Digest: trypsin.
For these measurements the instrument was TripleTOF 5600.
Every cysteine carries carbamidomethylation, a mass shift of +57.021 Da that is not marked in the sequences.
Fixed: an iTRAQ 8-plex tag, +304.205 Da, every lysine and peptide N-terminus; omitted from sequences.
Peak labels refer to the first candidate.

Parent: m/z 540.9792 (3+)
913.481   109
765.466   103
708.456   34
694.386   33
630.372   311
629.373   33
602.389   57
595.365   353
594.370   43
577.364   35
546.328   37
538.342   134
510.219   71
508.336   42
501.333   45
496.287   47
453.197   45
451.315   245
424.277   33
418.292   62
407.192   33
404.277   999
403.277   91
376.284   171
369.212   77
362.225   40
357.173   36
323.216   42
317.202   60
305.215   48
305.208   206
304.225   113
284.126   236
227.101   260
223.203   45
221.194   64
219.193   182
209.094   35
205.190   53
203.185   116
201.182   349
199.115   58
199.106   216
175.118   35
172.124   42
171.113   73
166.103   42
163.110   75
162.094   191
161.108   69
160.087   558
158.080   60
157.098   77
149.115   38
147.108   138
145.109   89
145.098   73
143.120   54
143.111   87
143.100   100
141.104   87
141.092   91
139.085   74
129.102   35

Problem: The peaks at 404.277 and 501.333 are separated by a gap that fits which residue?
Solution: Difference 97.056, in line with proline (P) (residue mass 97.053).

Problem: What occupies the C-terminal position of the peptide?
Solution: Lysine, written K.

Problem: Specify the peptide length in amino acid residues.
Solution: It contains 10 residues.

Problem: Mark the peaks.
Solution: 451.315 (y1); 538.342 (y2); 595.365 (y3); 708.456 (y4); 765.466 (y5); 496.287 (y7 2+); 404.277 (b1); 501.333 (b2); 630.372 (b3); 913.481 (b6); 577.364 (y3-H2O); 376.284 (a1); 602.389 (a3); 357.173 (int EGLG); 453.197 (int PEPE); 305.208 (intact tag)

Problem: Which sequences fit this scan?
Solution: VPEPEGLGSK
Probability correct: 0.99

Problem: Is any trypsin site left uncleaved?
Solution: There are none.

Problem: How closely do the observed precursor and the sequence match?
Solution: The calculated value is m/z 540.9854, and the resulting error is -11.5 ppm.